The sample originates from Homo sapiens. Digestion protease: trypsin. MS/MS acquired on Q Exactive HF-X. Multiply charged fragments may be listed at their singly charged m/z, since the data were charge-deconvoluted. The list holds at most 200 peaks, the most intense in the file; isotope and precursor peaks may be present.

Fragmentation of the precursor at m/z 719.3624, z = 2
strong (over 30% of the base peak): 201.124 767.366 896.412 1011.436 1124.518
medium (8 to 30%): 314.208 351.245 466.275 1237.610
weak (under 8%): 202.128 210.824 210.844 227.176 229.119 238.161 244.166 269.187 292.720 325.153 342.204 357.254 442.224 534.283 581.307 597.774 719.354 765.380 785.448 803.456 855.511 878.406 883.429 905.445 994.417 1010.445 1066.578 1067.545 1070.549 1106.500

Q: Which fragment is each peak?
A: y2 at 238.161; y3 at 351.245; y4 at 466.275; y5 at 581.307; y7 at 767.366; y8 at 896.412; y9 at 1011.436; y10 at 1124.518; y11 at 1237.610; b2 at 201.124; b3 at 314.208; y8-H2O at 878.406; y9-NH3 at 994.417; y10-H2O at 1106.500; internal LI at 227.176; internal ID at 229.119; internal IID at 342.204; b2+i at 202.128

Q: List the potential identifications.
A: SLIIDEGEDDLGR(+6)
Estimated probability: 99%
Runners-up: n/a

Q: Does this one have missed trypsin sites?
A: Zero missed sites.

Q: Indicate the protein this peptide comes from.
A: Copper chaperone for superoxide dismutase (CCS, O14618), residues 197 to 209.

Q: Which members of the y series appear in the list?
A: y2, y3, y4, y5, y7, y8, y9, y10 and y11.

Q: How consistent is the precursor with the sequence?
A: Taking 719.3618 as the calculated m/z, the error equals +0.8 ppm.